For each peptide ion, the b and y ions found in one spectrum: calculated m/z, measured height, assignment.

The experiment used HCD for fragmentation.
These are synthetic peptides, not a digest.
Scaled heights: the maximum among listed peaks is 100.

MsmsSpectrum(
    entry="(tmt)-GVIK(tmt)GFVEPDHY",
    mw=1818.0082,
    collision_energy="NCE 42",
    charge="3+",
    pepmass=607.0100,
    moz=[182.08, 287.19, 319.14, 386.26, 428.80, 434.17, 457.32, 499.34, 530.85, 531.22, 580.38, 644.91, 693.43, 750.94, 856.60, 913.62, 1159.76],
    height=[4, 16, 50, 41, 13, 5, 50, 26, 100, 8, 47, 58, 4, 28, 3, 4, 3],
    label=["y1", "b1", "y2", "b2", "b4^2", "y3", "b5^2", "b3", "b6^2", "y4", "b7^2", "b8^2", "b9^2", "b10^2", "b4", "b5", "b7"]
)

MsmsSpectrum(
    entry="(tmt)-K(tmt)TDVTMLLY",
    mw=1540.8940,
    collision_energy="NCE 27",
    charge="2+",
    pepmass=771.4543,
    moz=[295.17, 451.79, 502.31, 567.83, 624.38, 680.92, 803.50, 902.57, 1003.62, 1134.66, 1247.74],
    height=[3, 2, 6, 36, 100, 80, 2, 1, 2, 4, 5],
    label=["y2", "b4^2", "b5^2", "b6^2", "b7^2", "b8^2", "b3", "b4", "b5", "b6", "b7"]
)

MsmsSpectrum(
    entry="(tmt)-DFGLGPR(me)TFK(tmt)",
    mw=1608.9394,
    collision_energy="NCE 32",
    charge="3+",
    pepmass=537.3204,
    moz=[262.18, 312.70, 345.20, 376.28, 446.28, 474.80, 492.27, 493.78, 523.34, 544.31, 549.29, 559.85, 624.39, 633.38, 662.37, 719.39, 816.45],
    height=[3, 5, 55, 48, 12, 9, 11, 28, 74, 10, 49, 21, 80, 100, 38, 94, 6],
    label=["y2^2", "y3^2", "b1", "y1", "y5^2", "y6^2", "b2", "b7^2", "y2", "b8^2", "b3", "y8^2", "y3", "y9^2", "b4", "b5", "b6"]
)

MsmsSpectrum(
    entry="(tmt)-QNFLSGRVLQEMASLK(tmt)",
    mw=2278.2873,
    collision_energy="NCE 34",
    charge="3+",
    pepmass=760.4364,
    moz=[120.08, 358.23, 376.28, 472.27, 489.36, 516.79, 566.33, 576.39, 619.34, 622.87, 647.43, 686.90, 702.42, 730.93, 732.42, 751.42, 774.44, 778.47, 816.94, 819.46, 830.98, 852.46, 876.48, 895.97, 904.52, 907.51, 952.52, 961.54, 1035.57, 1148.65, 1247.72],
    height=[2, 57, 75, 18, 35, 45, 8, 61, 22, 20, 67, 24, 4, 10, 43, 100, 29, 63, 37, 14, 22, 33, 6, 31, 22, 29, 14, 82, 14, 8, 6],
    label=["imm F", "b1", "y1", "b2", "y2", "b7^2", "b8^2", "y3", "b3", "b9^2", "y4", "b10^2", "y10^2", "y11^2", "b4", "b11^2", "y12^2", "y5", "b12^2", "b5", "y13^2", "b13^2", "b6", "b14^2", "y14^2", "y6", "b15^2", "y15^2", "y7", "y8", "y9"]
)

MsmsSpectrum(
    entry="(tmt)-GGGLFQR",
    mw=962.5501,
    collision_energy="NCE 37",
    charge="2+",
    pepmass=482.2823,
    moz=[175.12, 287.19, 303.18, 344.21, 401.23, 450.25, 514.32, 563.33, 620.35, 661.39, 677.37, 789.45],
    height=[67, 3, 3, 2, 18, 3, 100, 1, 5, 31, 5, 13],
    label=["y1", "b1", "y2", "b2", "b3", "y3", "b4", "y4", "y5", "b5", "y6", "b6"]
)

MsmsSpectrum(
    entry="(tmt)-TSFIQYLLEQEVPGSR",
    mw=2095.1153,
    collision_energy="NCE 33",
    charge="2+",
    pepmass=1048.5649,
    moz=[175.12, 319.17, 331.22, 416.23, 418.25, 515.29, 565.32, 644.34, 678.40, 772.39, 806.46, 901.44, 969.52, 1014.52, 1082.61, 1127.61, 1195.69, 1290.67, 1324.73, 1418.73, 1452.79, 1531.81, 1581.84, 1678.88, 1680.90, 1765.91],
    height=[23, 3, 31, 100, 45, 47, 72, 9, 50, 33, 67, 22, 45, 19, 39, 25, 22, 31, 17, 25, 3, 16, 12, 3, 5, 9],
    label=["y1", "y3", "b1", "y4", "b2", "y5", "b3", "y6", "b4", "y7", "b5", "y8", "b6", "y9", "b7", "y10", "b8", "y11", "b9", "y12", "b10", "y13", "b11", "y14", "b12", "y15"]
)

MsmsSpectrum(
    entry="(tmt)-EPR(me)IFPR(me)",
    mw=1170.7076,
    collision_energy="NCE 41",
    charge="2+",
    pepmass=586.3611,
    moz=[189.13, 286.19, 359.21, 407.26, 433.26, 546.34, 626.38, 739.47, 886.53],
    height=[63, 19, 54, 100, 7, 16, 5, 15, 3],
    label=["y1", "y2", "b1", "y6^2", "y3", "y4", "b3", "b4", "b5"]
)

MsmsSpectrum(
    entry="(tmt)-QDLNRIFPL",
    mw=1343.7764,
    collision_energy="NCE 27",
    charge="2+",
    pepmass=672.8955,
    moz=[229.15, 358.23, 376.22, 428.75, 473.26, 485.29, 558.82, 586.34, 607.35, 645.41, 700.38, 759.45, 872.54, 969.57, 987.56, 1116.64],
    height=[90, 18, 20, 27, 60, 16, 100, 7, 16, 3, 2, 3, 30, 3, 9, 14],
    label=["y2", "b1", "y3", "b5^2", "b2", "b6^2", "b7^2", "b3", "b8^2", "y5", "b4", "y6", "y7", "b6", "y8", "b7"]
)

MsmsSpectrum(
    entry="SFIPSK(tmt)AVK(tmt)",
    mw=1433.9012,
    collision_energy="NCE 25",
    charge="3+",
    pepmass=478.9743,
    moz=[235.11, 348.19, 376.28, 452.32, 475.34, 495.84, 544.37, 546.38, 600.91],
    height=[21, 5, 5, 2, 2, 5, 100, 4, 6],
    label=["b2", "b3", "y1", "y4^2", "y2", "y5^2", "y6^2", "y3", "y7^2"]
)